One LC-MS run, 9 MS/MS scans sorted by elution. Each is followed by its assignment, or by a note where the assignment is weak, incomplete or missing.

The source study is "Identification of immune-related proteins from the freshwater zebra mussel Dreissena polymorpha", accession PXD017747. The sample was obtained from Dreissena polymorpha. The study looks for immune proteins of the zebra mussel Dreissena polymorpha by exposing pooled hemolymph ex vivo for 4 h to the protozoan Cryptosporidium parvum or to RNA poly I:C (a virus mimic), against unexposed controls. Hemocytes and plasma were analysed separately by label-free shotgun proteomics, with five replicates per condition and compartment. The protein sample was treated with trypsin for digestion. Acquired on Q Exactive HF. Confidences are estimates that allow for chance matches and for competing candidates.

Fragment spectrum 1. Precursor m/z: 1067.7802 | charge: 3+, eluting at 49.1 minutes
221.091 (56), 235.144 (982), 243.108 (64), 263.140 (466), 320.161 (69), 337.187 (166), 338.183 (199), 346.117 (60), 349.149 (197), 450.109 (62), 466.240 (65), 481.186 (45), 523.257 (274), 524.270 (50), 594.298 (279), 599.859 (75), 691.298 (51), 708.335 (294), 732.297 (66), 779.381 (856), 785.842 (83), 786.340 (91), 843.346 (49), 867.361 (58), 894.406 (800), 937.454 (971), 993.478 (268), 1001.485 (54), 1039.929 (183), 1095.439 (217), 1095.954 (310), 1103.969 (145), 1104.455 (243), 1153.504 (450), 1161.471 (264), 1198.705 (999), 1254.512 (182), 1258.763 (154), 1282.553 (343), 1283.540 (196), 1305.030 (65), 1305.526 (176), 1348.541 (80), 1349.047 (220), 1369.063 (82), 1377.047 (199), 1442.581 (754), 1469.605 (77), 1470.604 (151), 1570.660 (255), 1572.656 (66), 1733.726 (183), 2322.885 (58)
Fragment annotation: 338.183 (y2), 466.240 (y3), 523.257 (y4), 594.298 (y5), 708.335 (y6), 779.381 (y7), 894.406 (y8), 993.478 (y9), 1153.504 (y10), 1282.553 (y11), 1442.581 (y12), 1570.660 (y13), 785.842 (y13^2), 1733.726 (y14), 867.361 (y14^2), 1039.929 (y17^2), 1103.969 (y18^2), 1161.471 (y19^2), 1254.512 (y20^2), 1305.030 (y21^2), 1348.541 (y22^2), 1377.047 (y23^2), 1469.605 (y25^2), 263.140 (b2), 320.161 (b3), 1095.439 (b18-H2O^2), 235.144 (a2), 221.091 (internal-YG), 243.108 (internal-GQG), 346.117 (internal-QGC(cam)), 349.149 (internal-YGQ), 450.109 (internal-C(cam)EC(cam)), 786.340 (y13^2 isotope), 1305.526 (y21^2 isotope), 1349.047 (y22^2 isotope)
Candidate peptides:
1. VYGQGSTWDQGC(cam)QYKC(cam)EC(cam)VDANAGQYR selected as M+1: 98%
Share of listed intensity explained: 70% | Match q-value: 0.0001 | Source protein: Uncharacterized protein (DPMN_176532, A0A9D4E9N2) | Species: Dreissena polymorpha

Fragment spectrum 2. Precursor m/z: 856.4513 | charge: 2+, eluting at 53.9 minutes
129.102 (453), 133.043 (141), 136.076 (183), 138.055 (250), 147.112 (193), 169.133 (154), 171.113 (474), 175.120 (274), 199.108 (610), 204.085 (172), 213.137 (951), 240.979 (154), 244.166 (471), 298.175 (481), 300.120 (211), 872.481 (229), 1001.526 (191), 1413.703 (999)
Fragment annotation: 147.112 (y1), 244.166 (y2), 872.481 (y8), 1001.526 (y9), 1413.703 (y13), 199.108 (b2), 298.175 (b3), 129.102 (y1-H2O), 171.113 (a2), 300.120 (internal-PSD)
Candidate peptides:
1. TPVPSDIEIAQSQTPK selected as M+1: 90%
Share of listed intensity explained: 65% | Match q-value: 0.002 | Source protein: C-1-tetrahydrofolate synthase, cytoplasmic (DPMN_089028, A0A9D4KVM2) | Species: Dreissena polymorpha

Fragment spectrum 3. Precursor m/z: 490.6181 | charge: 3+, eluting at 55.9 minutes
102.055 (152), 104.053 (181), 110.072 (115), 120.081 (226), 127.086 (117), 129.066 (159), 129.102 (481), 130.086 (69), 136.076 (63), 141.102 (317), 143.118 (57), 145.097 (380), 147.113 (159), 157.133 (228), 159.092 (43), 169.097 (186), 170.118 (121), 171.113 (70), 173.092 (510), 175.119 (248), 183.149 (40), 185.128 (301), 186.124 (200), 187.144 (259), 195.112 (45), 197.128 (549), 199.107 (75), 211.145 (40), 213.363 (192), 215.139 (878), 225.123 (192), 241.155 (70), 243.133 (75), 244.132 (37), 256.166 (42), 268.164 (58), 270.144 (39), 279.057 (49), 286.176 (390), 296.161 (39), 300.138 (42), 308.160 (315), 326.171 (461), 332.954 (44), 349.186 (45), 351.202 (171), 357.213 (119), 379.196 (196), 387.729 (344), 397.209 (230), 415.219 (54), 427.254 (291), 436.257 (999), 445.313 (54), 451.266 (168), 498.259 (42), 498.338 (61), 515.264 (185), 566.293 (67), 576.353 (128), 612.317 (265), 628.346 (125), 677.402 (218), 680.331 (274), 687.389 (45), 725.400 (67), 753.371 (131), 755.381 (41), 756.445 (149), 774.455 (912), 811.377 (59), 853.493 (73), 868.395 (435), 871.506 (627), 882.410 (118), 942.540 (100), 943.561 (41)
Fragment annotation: 147.113 (y1), 445.313 (y3), 576.353 (y4), 677.402 (y5), 774.455 (y6), 387.729 (y6^2), 871.506 (y7), 436.257 (y7^2), 942.540 (y8), 243.133 (b2), 415.219 (b4), 129.102 (y1-H2O), 130.086 (y1-NH3), 756.445 (y6-H2O), 853.493 (y7-H2O), 427.254 (y7-H2O^2), 225.123 (b2-H2O), 326.171 (b3-H2O), 397.209 (b4-H2O), 102.055 (a1), 215.139 (a2), 141.102 (internal-AP-CO), 145.097 (internal-TA-CO), 157.133 (internal-AL-CO), 169.097 (internal-AP), 171.113 (internal-PT-CO), 173.092 (internal-TA), 185.128 (internal-AL), 195.112 (internal-PP), 199.107 (internal-PT), 256.166 (internal-ALA), 268.164 (internal-ITA-H2O), 286.176 (internal-ITA), 296.161 (internal-PPT), 357.213 (internal-TALA), 515.264 (internal-PTMK(cam)), 612.317 (internal-PPTMK(cam)), 628.346 (internal-PTMK(cam)I), 725.400 (internal-PPTMK(cam)I), 104.053 (imm. M)
Candidate peptides:
1. EITALAPPTMK(cam)IK: 75%

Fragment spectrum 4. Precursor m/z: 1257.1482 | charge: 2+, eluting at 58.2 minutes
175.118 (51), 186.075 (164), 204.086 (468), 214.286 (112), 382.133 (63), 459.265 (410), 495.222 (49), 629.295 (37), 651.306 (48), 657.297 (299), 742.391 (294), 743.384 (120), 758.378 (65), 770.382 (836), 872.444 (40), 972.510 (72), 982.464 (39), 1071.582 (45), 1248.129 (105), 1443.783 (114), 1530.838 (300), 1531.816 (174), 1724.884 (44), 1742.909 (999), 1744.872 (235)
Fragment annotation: 175.118 (y1), 459.265 (y5), 758.378 (y8), 972.510 (y10), 1071.582 (y11), 1443.783 (y14), 1530.838 (y15), 1742.909 (y17), 657.297 (b5), 770.382 (b6), 982.464 (b8), 1724.884 (y17-H2O), 742.391 (a6), 1248.129 (p-NH3^2), 382.133 (internal-DEH), 495.222 (internal-DEHI)
Candidate peptides:
1. FKDEHIPDSPFKVTISPDGGVAR selected as M+1: 90%
Share of listed intensity explained: 73% | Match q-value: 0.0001 | Source protein: Filamin-A (DPMN_032751, A0A9D4RKE0) | Species: Dreissena polymorpha

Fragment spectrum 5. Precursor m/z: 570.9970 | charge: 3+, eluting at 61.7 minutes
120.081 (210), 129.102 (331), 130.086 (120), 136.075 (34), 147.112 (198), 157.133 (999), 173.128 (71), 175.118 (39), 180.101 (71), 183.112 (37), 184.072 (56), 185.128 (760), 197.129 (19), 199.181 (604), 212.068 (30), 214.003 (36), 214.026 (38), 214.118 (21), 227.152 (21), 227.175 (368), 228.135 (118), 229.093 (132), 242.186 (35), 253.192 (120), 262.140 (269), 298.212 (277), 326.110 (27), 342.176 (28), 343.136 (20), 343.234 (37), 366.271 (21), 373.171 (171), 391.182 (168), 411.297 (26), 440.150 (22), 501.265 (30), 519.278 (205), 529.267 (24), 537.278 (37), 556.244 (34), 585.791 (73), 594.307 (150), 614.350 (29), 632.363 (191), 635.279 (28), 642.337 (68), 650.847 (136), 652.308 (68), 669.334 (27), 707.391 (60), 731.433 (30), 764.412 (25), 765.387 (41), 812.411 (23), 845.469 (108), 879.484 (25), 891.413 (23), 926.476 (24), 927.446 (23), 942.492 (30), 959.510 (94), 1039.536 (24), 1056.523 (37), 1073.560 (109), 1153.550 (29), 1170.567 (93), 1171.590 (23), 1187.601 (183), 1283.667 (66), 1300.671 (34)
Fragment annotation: 147.112 (y1), 262.140 (y2), 391.182 (y3), 519.278 (y4), 632.363 (y5), 731.433 (y6), 845.469 (y7), 959.510 (y8), 1073.560 (y9), 537.278 (y9^2), 1187.601 (y10), 594.307 (y10^2), 1300.671 (y11), 650.847 (y11^2), 707.391 (y12^2), 185.128 (b2), 298.212 (b3), 411.297 (b4), 129.102 (y1-H2O), 130.086 (y1-NH3), 373.171 (y3-H2O), 501.265 (y4-H2O), 614.350 (y5-H2O), 942.492 (y8-NH3), 1056.523 (y9-NH3), 1170.567 (y10-NH3), 585.791 (y10-NH3^2), 1283.667 (y11-NH3), 642.337 (y11-NH3^2), 157.133 (a2), 199.181 (internal-LL-CO), 214.118 (internal-NV), 227.175 (internal-LL), 228.135 (internal-LN), 229.093 (internal-NN), 242.186 (internal-LK), 342.176 (internal-LNN), 343.136 (internal-NNN)
Candidate peptides:
1. ALLLLNNNNVLKEDK: 75%

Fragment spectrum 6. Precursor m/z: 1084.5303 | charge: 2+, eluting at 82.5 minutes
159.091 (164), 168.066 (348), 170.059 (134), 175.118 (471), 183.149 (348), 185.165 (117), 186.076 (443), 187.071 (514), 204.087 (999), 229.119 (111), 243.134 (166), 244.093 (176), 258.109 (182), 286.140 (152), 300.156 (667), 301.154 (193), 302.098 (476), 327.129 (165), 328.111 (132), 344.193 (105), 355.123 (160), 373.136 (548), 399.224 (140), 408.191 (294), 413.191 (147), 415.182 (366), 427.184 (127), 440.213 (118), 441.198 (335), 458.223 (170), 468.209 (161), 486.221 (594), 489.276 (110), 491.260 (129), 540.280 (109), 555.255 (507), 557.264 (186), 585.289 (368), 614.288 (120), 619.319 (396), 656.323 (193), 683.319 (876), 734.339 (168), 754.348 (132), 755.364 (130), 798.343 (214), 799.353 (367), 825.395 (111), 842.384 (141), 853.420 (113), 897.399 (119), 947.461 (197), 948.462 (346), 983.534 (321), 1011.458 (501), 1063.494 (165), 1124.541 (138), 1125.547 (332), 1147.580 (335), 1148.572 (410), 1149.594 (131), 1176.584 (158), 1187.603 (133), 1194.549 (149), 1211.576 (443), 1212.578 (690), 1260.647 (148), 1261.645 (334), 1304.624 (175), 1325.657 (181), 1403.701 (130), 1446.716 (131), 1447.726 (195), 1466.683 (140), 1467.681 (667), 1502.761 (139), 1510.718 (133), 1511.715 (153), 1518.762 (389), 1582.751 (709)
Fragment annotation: 408.191 (y3), 555.255 (y4), 683.319 (y6), 798.343 (y7), 1011.458 (y9), 1124.541 (y10), 1211.576 (y11), 1510.718 (y14), 187.071 (b2), 244.093 (b3), 373.136 (b4), 486.221 (b5), 585.289 (b6), 656.323 (b7), 842.384 (b9), 344.193 (y3-CH4SO), 491.260 (y4-CH4SO), 619.319 (y6-CH4SO), 947.461 (y9-CH4SO), 1147.580 (y11-CH4SO), 1194.549 (y11-NH3), 1446.716 (y14-CH4SO), 355.123 (b4-H2O), 468.209 (b5-H2O), 458.223 (a5), 258.109 (internal-ADA), 286.140 (internal-VAD), 300.156 (internal-GEL), 302.098 (internal-DGE), 399.224 (internal-GELV), 415.182 (internal-DGEL), 799.353 (y7 isotope), 948.462 (y9-CH4SO isotope), 1125.547 (y10 isotope), 1212.578 (y11 isotope), 1447.726 (y14-CH4SO isotope), 1511.715 (y14 isotope)
Candidate peptides:
1. ADGELVADALSINVDGAFM(ox)NK selected as M+2: 99%
Share of listed intensity explained: 53% | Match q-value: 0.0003

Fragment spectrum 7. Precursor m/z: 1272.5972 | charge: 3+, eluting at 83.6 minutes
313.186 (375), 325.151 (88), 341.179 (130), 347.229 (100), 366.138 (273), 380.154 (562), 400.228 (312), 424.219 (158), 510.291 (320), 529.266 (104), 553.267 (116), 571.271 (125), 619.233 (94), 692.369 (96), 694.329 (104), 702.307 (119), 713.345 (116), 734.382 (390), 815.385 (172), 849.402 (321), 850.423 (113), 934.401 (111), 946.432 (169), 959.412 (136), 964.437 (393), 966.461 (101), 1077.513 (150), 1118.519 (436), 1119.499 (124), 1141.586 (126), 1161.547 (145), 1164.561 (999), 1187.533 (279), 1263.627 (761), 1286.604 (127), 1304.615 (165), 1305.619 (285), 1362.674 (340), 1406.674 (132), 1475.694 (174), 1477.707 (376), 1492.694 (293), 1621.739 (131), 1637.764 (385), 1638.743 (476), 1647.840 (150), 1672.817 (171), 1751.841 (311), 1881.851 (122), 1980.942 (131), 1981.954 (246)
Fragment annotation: 347.229 (y3), 510.291 (y4), 734.382 (y6), 849.402 (y7), 964.437 (y8), 1077.513 (y9), 1164.561 (y10), 1263.627 (y11), 1362.674 (y12), 1477.707 (y13), 1637.764 (y14), 1980.942 (y17), 815.385 (b8), 946.432 (b9), 1118.519 (b11), 1304.615 (b13), 1492.694 (b15), 1621.739 (y30-H2O^2), 1187.533 (b12-H2O), 1286.604 (b13-H2O), 341.179 (internal-PSGV), 571.271 (internal-PSGVTE), 1305.619 (b13 isotope), 1981.954 (y17 isotope)
Candidate peptides:
1. IPGTSPFDMTASVTSPSGVTELC(cam)DVVSLDDSHYSIK selected as M+3: 90%
Share of listed intensity explained: 60% | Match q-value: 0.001 | Source protein: Uncharacterized protein (DPMN_118122, A0A9D4JN80) | Species: Dreissena polymorpha

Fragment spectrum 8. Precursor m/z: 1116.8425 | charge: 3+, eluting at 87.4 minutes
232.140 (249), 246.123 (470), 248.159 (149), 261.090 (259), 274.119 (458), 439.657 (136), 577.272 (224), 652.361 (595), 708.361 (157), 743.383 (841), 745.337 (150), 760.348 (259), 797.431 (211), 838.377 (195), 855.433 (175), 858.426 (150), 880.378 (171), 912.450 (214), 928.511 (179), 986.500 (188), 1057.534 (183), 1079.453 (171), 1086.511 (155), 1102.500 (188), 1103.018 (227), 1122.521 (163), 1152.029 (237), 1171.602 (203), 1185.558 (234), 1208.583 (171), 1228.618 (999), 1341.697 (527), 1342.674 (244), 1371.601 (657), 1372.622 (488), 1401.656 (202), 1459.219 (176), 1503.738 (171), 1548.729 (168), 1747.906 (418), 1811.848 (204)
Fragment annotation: 248.159 (y2), 652.361 (y5), 928.511 (y7), 1171.602 (y9), 1228.618 (y10), 1341.697 (y11), 274.119 (b2), 880.378 (b7), 246.123 (a2)
Candidate peptides:
1. SWDEYKAGFGDMNGDFWLGNEYLYQLTK selected as M+1: 80%
2. SWDEYKAGFGDMN(deam)GDFWLGNEYLYQLTK: 10%
A deamidated peptide is hard to tell from a heavier isotope of the unmodified one.
Source protein: Fibrinogen C-terminal domain-containing protein (DPMN_050206, A0A9D4HM20) | Species: Dreissena polymorpha

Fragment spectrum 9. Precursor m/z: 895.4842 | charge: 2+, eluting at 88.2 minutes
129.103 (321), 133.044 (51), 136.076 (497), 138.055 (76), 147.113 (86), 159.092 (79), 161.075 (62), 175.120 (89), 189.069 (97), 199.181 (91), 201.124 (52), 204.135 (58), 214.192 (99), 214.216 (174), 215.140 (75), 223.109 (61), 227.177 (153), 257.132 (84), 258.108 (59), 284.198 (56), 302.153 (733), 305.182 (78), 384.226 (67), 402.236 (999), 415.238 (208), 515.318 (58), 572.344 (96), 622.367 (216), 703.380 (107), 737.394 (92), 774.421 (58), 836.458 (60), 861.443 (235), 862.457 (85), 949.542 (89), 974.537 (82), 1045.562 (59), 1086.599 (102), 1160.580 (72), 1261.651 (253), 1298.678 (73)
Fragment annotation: 147.113 (y1), 204.135 (y2), 305.182 (y3), 402.236 (y4), 515.318 (y5), 572.344 (y6), 703.380 (y7), 774.421 (y8), 861.443 (y9), 974.537 (y10), 1045.562 (y11), 1160.580 (y12), 1261.651 (y13), 189.069 (b2), 302.153 (b3), 415.238 (b4), 1086.599 (b11), 129.103 (y1-H2O), 384.226 (y4-H2O), 161.075 (a2), 199.181 (internal-IL-CO), 201.124 (internal-IS), 215.140 (internal-IT), 227.177 (internal-IL)
Candidate peptides:
1. GMILITDAISAMGLPTGK selected as M+1: 99%
Share of listed intensity explained: 68% | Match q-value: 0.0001